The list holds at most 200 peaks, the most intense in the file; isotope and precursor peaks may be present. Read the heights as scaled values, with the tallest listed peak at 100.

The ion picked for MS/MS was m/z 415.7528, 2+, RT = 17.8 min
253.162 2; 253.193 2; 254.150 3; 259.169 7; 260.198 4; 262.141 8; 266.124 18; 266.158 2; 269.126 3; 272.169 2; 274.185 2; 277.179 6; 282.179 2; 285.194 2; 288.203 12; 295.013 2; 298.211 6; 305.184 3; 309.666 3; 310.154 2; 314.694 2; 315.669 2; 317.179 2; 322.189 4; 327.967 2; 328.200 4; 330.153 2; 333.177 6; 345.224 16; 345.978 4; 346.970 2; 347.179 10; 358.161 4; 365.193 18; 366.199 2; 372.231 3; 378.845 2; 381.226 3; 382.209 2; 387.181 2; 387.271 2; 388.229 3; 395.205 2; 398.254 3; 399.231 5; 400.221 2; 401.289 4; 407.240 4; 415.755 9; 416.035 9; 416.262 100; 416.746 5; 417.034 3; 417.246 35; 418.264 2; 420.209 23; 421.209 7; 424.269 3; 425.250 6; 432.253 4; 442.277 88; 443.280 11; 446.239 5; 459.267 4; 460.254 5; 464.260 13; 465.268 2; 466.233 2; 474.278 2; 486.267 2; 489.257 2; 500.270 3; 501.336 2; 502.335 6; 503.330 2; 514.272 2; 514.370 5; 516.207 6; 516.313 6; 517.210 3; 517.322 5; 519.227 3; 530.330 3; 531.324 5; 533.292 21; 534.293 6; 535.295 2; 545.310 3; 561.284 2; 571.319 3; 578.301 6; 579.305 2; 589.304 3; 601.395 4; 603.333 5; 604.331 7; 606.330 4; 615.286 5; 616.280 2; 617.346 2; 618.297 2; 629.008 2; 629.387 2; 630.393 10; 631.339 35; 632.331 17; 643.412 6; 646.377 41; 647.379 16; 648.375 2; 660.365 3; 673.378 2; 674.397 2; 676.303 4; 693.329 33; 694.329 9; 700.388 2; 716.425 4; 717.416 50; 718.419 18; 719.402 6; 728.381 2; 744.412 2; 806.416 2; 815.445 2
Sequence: IALLSADK (near certain)
Modified residues: none
Monoisotopic mass: 829.4909 Da
Precursor mass error: +0.2 ppm
Share of listed intensity explained: 23%
Cleavages seen: 6 of 7
Precursor neutral mass: 829.491 Da
Residues the ladder does not order: D7-K8
Peak identities: y7 = 717.416; y6 = 646.377; y4 = 420.209; y5 = 533.292; y7 13C = 718.419; y6 13C = 647.379; precursor++ = 415.755; y2 = 262.141; y4 13C = 421.209; b3 = 298.211; y3 = 333.177; y5 13C = 534.293; precursor-NH3++ = 407.240; y7-NH3 = 700.388; y5 13C2 = 535.295
Another precursor seems to contribute: HQVVNDLPLGR [z=3] - b2 = 266.124; y3 = 345.224; b3 = 365.193; y4 = 442.277; b4 = 464.260; b5 = 578.301; b6 = 693.329; b7 = 806.416

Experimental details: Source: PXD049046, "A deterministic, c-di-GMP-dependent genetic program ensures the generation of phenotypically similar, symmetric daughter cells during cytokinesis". Biological source: Myxococcus xanthus. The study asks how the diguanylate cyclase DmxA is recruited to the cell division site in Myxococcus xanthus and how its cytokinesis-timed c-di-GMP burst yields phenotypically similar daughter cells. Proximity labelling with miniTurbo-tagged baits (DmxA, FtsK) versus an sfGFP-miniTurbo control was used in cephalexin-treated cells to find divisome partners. Cells with biotin 100 µM and cephalexin 35 µg/ml for 4 h; RIPA lysis, streptavidin bead enrichment, on-bead trypsin digest, C18 desalting; nanoLC C18 40 min gradient, Orbitrap Exploris 480, data-dependent acquisition. Recorded for this sample: material: cells; treatment: biotin 100 µM and cephalexin 35 µg/ml; time: 4 h; medium: 1% CTT liquid medium; extract: streptavidin enrichment of biotinylated proteins, on-bead tryptic digest. For digestion, trypsin was used. Which instrument and fragmentation? Orbitrap Exploris 480 and HCD.